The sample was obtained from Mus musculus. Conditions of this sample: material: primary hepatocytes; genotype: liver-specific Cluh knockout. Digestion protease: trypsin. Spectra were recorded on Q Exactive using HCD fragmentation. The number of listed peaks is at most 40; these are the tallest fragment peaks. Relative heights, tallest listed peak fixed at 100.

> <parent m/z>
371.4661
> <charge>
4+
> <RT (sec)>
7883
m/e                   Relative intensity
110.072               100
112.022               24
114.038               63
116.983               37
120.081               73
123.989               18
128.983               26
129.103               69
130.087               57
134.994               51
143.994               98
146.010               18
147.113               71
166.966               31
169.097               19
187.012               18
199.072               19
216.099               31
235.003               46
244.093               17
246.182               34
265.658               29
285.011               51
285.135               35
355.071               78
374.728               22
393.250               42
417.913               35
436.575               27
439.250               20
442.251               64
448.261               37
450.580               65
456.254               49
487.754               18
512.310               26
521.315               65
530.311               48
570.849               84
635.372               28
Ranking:
1) VNEVERLIHFVK, probability 99%
Modifications: none | Elemental formula: C68H111N19O18 | Share of listed intensity explained: 42% | Bond coverage: 7 of 11 | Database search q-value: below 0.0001 | Protein match: Amine oxidase [flavin-containing] B (Maob, Q8BW75) | Protein positions: 82-93 | Organism: Mus musculus | Stretches of unproven order: V1-N2, E5-I8
Annotated peaks: imm. H at 110.072; y(9)++ at 570.849; imm. F at 120.081; y(1) at 147.113; y(1)-H2O at 129.103; y(8)++ at 521.315; y(1)-NH3 at 130.087; y(4) at 530.311; y(3) at 393.250; y(2) at 246.182; y(4)++ at 265.658; y(10)++ at 635.372; y(8)-H2O++ at 512.310